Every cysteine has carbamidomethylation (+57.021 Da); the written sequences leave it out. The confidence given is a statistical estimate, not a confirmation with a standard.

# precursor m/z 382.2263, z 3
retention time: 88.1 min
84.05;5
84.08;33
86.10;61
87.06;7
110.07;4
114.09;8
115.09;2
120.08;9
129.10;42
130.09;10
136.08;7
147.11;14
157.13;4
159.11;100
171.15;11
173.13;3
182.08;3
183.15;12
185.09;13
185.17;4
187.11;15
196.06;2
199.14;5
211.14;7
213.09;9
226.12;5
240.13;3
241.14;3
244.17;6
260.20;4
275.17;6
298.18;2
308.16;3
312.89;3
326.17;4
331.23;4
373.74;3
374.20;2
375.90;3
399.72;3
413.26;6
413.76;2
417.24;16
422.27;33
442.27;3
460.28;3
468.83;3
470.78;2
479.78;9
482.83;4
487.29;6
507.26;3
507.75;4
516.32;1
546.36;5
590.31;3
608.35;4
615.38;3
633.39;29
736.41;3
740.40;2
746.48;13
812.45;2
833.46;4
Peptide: SVDPLSSKALK
Reliability: 0.99
Formula: C50H89N13O17 | Calculated monoisotopic mass: 1143.6499 Da | Precursor error: +6.2 ppm | Bond coverage: 8 of 10
Fragment ions: 84.08 imm K-NH3, 86.10 imm L/I, 129.10 y1-H2O, 130.09 y1-NH3, 147.11 y1, 159.11 a2, 183.15 internal-PL-CO, 185.09 internal-DP-CO, 187.11 b2, 211.14 internal-PL, 213.09 internal-DP, 260.20 y2, 298.18 internal-PLS, 326.17 internal-DPL, 331.23 y3, 373.74 y7^2, 374.20 internal-SSKA, 413.26 y8-H2O^2, 413.76 y8-NH3^2, 422.27 y8^2, 470.78 y9-H2O^2, 479.78 y9^2, 546.36 y5, 615.38 y6-H2O, 633.39 y6, 746.48 y7

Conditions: The material is from Homo sapiens. The sample: material: glioblastoma cell line cells. The technique used to fragment the peptides was HCD.